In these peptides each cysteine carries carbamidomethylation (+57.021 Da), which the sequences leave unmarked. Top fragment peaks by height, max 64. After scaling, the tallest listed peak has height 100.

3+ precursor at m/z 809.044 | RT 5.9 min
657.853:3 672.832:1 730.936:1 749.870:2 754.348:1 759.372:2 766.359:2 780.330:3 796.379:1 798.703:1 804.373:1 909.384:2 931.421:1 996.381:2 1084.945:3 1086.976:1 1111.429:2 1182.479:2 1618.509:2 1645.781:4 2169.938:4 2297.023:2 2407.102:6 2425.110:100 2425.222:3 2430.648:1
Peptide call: KKPIKDTESTDADSESEGDSTGK
ID confidence: 90%
Formula: C97H161N27O45 | Matched intensity: 79% | Source protein: Cylicin-1 (Cylc1, A0A1B0GR13) | Organism: Mus musculus | Neutral mass: 2424.110 Da | Stretches of unproven order: K2-D11, D13-S14, S16-E17, G18-K23
Fragment matches:
- 2425.110: p+
- 1645.781: b15+
- 657.853: b12++
- 780.330: y8+
- 909.384: y9+
- 1111.429: y11+
- 2297.023: y22+
- 749.870: b14-H2O++
- 1182.479: y12+
- 931.421: b17++

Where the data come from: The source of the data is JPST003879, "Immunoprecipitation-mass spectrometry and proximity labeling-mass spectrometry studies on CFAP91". This one is from Mus musculus. The sample: method: nanoLC-MS/MS, timsTOF Pro. The proteins had been digested by trypsin.